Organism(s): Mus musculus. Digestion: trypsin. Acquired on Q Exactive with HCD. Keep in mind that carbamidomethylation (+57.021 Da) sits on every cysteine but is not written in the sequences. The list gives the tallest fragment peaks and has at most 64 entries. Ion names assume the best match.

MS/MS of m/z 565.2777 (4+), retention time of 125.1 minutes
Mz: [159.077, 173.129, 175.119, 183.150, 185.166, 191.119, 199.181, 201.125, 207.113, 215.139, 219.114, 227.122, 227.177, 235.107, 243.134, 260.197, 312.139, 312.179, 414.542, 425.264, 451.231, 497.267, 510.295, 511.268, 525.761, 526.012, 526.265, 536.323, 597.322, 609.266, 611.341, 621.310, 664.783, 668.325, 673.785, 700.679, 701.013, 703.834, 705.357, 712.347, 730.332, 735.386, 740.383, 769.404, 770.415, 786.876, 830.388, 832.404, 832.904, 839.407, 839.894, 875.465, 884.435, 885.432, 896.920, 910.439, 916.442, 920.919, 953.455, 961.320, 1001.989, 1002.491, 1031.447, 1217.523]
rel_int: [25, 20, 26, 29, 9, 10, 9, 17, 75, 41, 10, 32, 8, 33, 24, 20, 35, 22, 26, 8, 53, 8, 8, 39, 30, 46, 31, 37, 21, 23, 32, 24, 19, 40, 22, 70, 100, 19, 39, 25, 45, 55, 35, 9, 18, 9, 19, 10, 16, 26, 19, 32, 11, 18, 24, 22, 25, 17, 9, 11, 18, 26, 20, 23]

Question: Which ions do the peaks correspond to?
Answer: 260.197 = y2; 510.295 = y4; 597.322 = y5; 712.347 = y6; 916.442 = y8; 832.404 = y14^2+; 896.920 = y15^2+; 953.455 = y16^2+; 1001.989 = y17^2+; 668.325 = y17^3+; 700.679 = y18^3+; 525.761 = y18^4+; 159.077 = b2; 526.012 = y18^4+ isotope; 526.265 = y18^4+ 2nd isotope; 701.013 = y18^3+ isotope; 832.904 = y14^2+ isotope; 1002.491 = y17^2+ isotope

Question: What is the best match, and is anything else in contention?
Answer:
- ASPPLEGSRFHYGFN[+0.9840]SSYLK, probability 98%